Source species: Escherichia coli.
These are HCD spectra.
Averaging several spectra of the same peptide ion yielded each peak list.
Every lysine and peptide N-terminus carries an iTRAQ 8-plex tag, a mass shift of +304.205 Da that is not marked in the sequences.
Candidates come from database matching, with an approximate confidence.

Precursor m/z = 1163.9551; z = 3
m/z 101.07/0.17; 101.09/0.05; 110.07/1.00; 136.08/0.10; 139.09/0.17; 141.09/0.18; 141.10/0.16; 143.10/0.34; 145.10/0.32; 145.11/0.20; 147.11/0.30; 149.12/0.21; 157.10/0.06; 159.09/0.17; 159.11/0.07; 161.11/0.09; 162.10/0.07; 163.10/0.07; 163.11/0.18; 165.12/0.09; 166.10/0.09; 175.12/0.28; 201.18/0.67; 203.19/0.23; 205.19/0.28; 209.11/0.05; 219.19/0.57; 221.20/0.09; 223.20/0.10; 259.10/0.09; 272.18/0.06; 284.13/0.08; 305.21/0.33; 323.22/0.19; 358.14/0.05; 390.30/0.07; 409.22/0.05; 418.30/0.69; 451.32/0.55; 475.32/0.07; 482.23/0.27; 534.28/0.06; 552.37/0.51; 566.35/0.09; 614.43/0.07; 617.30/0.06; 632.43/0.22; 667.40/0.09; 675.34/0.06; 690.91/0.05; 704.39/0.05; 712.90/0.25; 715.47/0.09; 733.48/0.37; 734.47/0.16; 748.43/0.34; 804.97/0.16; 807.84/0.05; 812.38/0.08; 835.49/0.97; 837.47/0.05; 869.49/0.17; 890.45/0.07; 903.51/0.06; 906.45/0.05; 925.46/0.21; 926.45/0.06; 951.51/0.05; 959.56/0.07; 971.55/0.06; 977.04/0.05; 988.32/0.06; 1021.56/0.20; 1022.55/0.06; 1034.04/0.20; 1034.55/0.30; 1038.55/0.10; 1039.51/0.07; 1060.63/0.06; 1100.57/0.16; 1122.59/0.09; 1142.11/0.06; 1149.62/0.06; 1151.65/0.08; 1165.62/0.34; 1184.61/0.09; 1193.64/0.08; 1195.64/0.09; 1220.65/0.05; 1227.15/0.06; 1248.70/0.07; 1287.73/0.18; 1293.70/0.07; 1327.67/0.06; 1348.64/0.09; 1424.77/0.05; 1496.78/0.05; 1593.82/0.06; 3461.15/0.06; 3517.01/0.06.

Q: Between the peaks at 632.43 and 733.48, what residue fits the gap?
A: gap=101.05; residue=threonine (T); residue mass=101.05

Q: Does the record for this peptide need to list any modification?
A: No, there is none to report.

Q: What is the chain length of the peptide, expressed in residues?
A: The peptide is 26 residues long.

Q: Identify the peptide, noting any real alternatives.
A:
#1 LTITPETINHALQSQDMVATWPADTK, 0.99

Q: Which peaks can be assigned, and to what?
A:
101.07,imm. Q
110.07,imm. H
159.09,imm. W
209.11,int(HA)
284.13,int(PAD)
305.21,whole tag
390.30,a1
418.30,b1
451.32,y1
552.37,y2
614.43,b3-18
632.43,b3
667.40,y3
704.39,b10-17^2+
712.90,b10^2+
715.47,b4-18
733.48,b4
734.47,b4 iso1
748.43,b11^2+
804.97,b12^2+
835.49,y5
903.51,b14-18^2+
959.56,b6
1021.56,y6
1034.04,b16^2+
1034.55,b16^2+ iso1
1060.63,b7
1122.59,y7
1184.61,b19^2+
1193.64,y8
1287.73,b9
1424.77,b10

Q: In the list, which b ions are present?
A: b1, b3, b4, b6, b7, b9, b10, b11, b12, b16 and b19.

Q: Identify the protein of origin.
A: Protein YhjJ (yhjJ, P37648), residues 149 to 174.

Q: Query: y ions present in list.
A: y1, y2, y3, y5, y6, y7 and y8.

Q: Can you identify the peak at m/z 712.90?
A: The m/z 712.90 peak is b10^2+, meaning the first 10 residues (LTITPETINH), charge 2+.